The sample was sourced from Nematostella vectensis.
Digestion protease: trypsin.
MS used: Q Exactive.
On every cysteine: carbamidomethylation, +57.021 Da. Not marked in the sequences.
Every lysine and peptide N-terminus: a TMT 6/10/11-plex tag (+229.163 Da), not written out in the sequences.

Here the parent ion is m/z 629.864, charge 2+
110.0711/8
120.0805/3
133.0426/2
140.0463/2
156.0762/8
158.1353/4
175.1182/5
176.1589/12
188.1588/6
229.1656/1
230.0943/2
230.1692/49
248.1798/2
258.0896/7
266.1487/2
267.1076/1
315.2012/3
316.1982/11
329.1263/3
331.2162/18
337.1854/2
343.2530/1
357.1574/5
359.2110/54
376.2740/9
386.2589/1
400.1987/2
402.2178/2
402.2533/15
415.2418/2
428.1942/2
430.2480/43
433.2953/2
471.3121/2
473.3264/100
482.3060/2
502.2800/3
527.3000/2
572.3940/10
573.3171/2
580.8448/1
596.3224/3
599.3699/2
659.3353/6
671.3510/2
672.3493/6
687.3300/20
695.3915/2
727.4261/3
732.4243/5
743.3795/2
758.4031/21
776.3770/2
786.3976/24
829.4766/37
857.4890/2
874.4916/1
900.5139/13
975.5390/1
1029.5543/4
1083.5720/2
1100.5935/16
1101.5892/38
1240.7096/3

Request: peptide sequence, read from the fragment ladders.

The precursor has m/z 629.864 and charge 2+, which gives a neutral mass of 1257.713 Da.

y ladder, read from the C-terminal end, beginning with water plus a proton (19.018):
y1 376.2740: +357.2562 = K(+229.16)
y2 473.3264: +97.0524 = P
y3 572.3940: +99.0676 = V
y4 732.4243: +160.0303 = C(+57.02)
y5 829.4766: +97.0523 = P
y6 900.5139: +71.0373 = A
From: last y ion; to: whole peptide (MH+); difference: 358.21 = E with the terminal +229.16

In the b series, reading runs from the N-terminus and begins at a proton (1.007):
b1 359.2110: +358.2037 = E with the terminal +229.16
b2 430.2480: +71.0370 = A
b3 527.3000: +97.0520 = P
b4 687.3300: +160.0300 = C(+57.02)
b5 786.3976: +99.0676 = V
Difference between MH+ less water and the last b ion: 454.31 = a gap that could be K(+229.16) + P

matched_peptide = EAPCVPK; calculated_mass = 1257.716 Da.

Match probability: 0.99
Explained peaks: 133.0426 [imm(C(cam))]; 230.0943 [internal PC-28]; 230.1692 [cleaved tag]; 258.0896 [internal PC]; 329.1263 [internal APC]; 331.2162 [a(1)]; 357.1574 [internal PCV]; 359.2110 [b(1)]; 376.2740 [y(1)]; 402.2533 [a(2)]; 415.2418 [y(5)(2+)]; 428.1942 [internal APCV]; 430.2480 [b(2)]; 473.3264 [y(2)]; 527.3000 [b(3)]; 572.3940 [y(3)]; 659.3353 [a(4)]; 687.3300 [b(4)]; 732.4243 [y(4)]; 758.4031 [a(5)]; 786.3976 [b(5)]; 829.4766 [y(5)]; 900.5139 [y(6)]